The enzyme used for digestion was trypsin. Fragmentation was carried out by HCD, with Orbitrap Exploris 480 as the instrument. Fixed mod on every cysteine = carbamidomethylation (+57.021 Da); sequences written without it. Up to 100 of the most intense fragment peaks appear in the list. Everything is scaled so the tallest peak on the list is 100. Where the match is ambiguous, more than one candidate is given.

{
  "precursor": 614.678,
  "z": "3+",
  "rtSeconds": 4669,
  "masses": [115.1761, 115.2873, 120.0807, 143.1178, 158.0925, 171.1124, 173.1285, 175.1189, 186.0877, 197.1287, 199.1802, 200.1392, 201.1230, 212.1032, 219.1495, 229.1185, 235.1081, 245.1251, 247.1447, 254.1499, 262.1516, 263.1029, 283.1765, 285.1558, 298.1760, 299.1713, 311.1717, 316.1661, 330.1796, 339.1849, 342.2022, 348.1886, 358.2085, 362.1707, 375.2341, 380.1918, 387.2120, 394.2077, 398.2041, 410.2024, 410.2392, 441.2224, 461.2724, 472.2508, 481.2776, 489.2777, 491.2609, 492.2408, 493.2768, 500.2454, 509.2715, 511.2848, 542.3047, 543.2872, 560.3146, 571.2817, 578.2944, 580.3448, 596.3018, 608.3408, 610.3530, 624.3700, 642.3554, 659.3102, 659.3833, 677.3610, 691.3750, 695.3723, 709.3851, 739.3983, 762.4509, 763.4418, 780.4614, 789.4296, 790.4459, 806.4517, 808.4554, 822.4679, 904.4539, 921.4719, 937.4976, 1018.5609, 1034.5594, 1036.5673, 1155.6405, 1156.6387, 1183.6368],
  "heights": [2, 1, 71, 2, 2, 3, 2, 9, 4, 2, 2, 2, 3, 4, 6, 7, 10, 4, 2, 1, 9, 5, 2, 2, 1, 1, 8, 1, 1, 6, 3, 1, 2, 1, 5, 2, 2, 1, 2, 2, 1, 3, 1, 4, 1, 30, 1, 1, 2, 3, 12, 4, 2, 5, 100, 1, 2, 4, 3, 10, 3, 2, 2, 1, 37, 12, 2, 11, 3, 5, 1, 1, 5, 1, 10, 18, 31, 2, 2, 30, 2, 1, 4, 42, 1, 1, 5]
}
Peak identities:
mz,ion
175.1189,y1
262.1516,y2
375.2341,y3
489.2777,y4
560.3146,y5
659.3833,y6
806.4517,y7
921.4719,y8
1034.5594,y9
197.1287,b2
298.1760,b3
509.2715,b5
608.3408,b6
695.3723,b7
808.4554,b8
1036.5673,b10
1183.6368,b11
158.0925,y1-17
245.1251,y2-17
358.2085,y3-17
472.2508,y4-17
542.3047,y5-18
543.2872,y5-17
642.3554,y6-17
789.4296,y7-17
904.4539,y8-17
491.2609,b5-18
492.2408,b5-17
677.3610,b7-18
790.4459,b8-18
1018.5609,b10-18
481.2776,a5
580.3448,a6
780.4614,a8
1155.6405,a11
143.1178,int VA-28
171.1124,int VA
173.1285,int SL-28
186.0877,int AN
201.1230,int SL
212.1032,int PN
219.1495,int FV-28
229.1185,int ID
235.1081,int DF-28
247.1447,int FV
263.1029,int DF
285.1558,int VAN
299.1713,int ANL
311.1717,int PNV
342.2022,int LID
362.1707,int DFV
398.2041,int PNVS
410.2024,int PTPN
511.2848,int PNVSL
596.3018,int PTPNVS
624.3700,int PNVSLI
120.0807,Imm-F
1156.6387,a11+i
Proposed peptides:
1. VPTPNVSLIDFVANLSR 98%
Molecular formula: C83H136N22O25
Theoretical neutral mass: 1841.0047 Da
Share of listed intensity explained: 91%
Bonds covered: 14 of 16
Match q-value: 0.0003
Order not shown by the fragments: V1-P2, P4-N5